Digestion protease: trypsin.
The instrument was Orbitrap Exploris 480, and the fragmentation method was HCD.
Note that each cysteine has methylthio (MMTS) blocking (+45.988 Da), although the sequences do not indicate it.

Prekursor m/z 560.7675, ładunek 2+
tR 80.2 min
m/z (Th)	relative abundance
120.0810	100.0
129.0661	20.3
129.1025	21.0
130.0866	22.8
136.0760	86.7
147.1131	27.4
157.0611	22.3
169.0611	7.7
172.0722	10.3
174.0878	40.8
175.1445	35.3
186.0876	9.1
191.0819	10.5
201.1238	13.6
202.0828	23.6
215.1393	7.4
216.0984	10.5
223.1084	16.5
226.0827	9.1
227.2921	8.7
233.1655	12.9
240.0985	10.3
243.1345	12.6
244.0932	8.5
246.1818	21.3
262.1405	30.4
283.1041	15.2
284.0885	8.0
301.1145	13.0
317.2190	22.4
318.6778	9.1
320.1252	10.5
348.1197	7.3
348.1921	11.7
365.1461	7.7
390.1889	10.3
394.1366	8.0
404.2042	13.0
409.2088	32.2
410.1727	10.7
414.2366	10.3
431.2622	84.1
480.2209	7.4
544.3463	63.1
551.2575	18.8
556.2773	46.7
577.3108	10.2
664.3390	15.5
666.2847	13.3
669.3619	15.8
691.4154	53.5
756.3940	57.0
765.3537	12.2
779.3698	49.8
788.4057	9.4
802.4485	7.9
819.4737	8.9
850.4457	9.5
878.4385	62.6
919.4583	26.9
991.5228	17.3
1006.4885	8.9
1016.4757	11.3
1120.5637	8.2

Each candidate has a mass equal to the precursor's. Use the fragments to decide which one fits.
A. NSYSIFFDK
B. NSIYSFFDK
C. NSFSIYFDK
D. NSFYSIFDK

Choice A, NSYSIFFDK. Per candidate, the matched b and y ions number 10 for A, 7 for B, 6 for C and 6 for D.

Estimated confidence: near certain
Interpreted peaks: y1 147.1131; y2 262.1405; y3 409.2088; y4 556.2773; y5 669.3619; y6 756.3940; y7 919.4583; y8 1006.4885; b2 202.0828; b3 365.1461; y1-18 129.1025; y1-17 130.0866; b3-17 348.1197; a2 174.0878; internal SIF 348.1921; internal FFD 410.1727; Imm-F 120.0810; Imm-Y 136.0760